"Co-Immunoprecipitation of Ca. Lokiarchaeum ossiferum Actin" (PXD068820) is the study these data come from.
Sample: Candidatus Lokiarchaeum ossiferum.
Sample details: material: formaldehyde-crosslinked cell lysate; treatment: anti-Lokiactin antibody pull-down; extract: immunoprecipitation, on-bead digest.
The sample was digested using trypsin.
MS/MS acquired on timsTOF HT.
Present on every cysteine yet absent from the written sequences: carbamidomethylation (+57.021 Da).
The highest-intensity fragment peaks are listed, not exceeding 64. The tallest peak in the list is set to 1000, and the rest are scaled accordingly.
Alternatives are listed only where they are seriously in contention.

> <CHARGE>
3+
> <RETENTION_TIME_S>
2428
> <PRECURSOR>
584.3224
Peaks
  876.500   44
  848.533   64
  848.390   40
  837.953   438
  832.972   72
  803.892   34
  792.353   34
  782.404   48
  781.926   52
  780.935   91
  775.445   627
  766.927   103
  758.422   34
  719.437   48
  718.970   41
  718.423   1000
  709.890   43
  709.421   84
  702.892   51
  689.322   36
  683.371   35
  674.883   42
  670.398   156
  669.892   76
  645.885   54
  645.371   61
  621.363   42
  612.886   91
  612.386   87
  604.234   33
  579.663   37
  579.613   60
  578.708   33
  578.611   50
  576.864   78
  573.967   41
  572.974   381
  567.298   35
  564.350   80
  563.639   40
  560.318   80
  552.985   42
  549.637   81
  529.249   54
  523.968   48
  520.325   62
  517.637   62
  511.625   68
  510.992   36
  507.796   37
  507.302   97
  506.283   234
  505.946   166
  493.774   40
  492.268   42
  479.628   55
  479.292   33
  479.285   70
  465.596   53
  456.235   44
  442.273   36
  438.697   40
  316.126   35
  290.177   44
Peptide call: SNNPDAIRPLIHLYK
Confidence: confident
Other contenders: none
Error: -4.1 ppm
Share of listed intensity explained: 40%
Backbone bonds with an ion: 8 of 14
Species: Candidatus Lokiarchaeum
Stretches of unproven order: S1-N2, P9-I11, H12-K15
Assignments: 316.13 -> b3, 442.27 -> y7++, 479.29 -> y12+++, 520.33 -> y8++, 560.32 -> y4, 576.86 -> y9++, 612.39 -> y10++, 612.89 -> y10++ isotope, 669.89 -> y11++, 709.42 -> y12-H2O++, 718.42 -> y12++, 766.93 -> y13-NH3++, 775.45 -> y13++